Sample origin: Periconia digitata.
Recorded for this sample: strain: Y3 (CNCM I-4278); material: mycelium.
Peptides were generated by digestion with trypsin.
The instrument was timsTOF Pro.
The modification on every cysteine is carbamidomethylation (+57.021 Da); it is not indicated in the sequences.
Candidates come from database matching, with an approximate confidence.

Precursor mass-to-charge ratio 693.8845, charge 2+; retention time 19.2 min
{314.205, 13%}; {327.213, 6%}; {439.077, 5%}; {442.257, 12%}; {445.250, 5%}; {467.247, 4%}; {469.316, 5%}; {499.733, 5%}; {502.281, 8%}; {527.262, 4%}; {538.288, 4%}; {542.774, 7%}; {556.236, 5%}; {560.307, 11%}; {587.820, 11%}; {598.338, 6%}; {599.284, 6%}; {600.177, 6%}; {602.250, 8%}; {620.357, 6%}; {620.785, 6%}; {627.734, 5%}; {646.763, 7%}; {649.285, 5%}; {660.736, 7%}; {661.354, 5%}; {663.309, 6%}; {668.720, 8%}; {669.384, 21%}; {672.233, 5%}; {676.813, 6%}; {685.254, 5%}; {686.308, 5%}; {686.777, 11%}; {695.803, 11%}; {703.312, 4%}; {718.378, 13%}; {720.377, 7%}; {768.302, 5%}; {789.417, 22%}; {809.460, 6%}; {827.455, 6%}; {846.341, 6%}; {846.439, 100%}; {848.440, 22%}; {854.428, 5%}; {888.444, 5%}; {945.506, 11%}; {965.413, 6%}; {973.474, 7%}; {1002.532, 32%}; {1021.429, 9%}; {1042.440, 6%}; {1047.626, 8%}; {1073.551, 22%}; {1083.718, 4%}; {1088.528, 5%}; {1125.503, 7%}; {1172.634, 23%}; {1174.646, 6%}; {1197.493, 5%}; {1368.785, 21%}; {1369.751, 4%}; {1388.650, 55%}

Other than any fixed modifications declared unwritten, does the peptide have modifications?
None to report.

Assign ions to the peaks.
y6 = 560.307, y7 +T = 661.354, y8 +G = 718.378, y9 +A = 789.417, y10 +G = 846.439, y11 +V = 945.506, y12 +G = 1002.532, y13 +A = 1073.551, y14 +V = 1172.634, b3 +TIV = 314.205, b5 +AG = 442.257, b8 +VGA = 669.384, b10 +GT = 827.455, y3-H2O = 327.213, b10-H2O = 809.460

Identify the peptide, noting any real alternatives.
TIVAGVGAGTGASVAR, 0.99

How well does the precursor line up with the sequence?
Calc. m/z 693.8886, error -5.9 ppm.

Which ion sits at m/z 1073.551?
m/z 1073.551 is y13: the last 13 residues (AGVGAGTGASVAR), charge 1+.

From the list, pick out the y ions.
y6, y7, y8, y9, y10, y11, y12, y13 and y14.